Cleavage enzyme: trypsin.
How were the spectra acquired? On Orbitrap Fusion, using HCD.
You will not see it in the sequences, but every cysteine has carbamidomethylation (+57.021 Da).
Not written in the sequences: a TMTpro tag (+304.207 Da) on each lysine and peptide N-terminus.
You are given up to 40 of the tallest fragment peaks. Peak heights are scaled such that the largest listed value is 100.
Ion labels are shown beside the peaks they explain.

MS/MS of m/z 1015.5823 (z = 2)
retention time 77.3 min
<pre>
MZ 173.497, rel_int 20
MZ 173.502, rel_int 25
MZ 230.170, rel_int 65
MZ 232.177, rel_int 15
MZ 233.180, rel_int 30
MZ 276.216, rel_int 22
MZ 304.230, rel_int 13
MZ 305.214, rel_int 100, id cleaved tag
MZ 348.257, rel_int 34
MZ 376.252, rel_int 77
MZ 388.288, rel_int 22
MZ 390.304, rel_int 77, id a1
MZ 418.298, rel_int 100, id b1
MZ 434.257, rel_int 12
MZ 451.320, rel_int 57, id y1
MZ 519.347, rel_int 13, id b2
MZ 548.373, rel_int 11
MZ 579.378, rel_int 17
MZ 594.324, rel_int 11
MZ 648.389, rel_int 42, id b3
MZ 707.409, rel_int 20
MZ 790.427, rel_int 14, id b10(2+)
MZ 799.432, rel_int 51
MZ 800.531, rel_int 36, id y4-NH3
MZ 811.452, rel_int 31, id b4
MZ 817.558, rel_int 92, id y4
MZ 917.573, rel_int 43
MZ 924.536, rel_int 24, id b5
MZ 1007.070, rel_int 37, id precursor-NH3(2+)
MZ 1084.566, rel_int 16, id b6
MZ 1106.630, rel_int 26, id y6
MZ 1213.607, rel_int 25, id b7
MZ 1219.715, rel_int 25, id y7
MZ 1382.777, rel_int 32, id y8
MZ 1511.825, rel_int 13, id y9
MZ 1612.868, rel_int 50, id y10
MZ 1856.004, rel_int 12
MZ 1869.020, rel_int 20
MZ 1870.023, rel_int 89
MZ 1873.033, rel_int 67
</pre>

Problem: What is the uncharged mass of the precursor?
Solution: 2029.150 Da, from (m/z − 1.00728) × 2.

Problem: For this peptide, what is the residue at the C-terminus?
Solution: Lysine (K).

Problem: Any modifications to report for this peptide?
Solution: None.

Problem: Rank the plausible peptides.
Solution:
#1 ITEYLCEPLRK, probability 99%

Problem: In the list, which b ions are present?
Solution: b1, b2, b3, b4, b5, b6, b7 and b10.

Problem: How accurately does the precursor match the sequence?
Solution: That is an error of -1.3 ppm, since the calculated m/z is 1015.5836.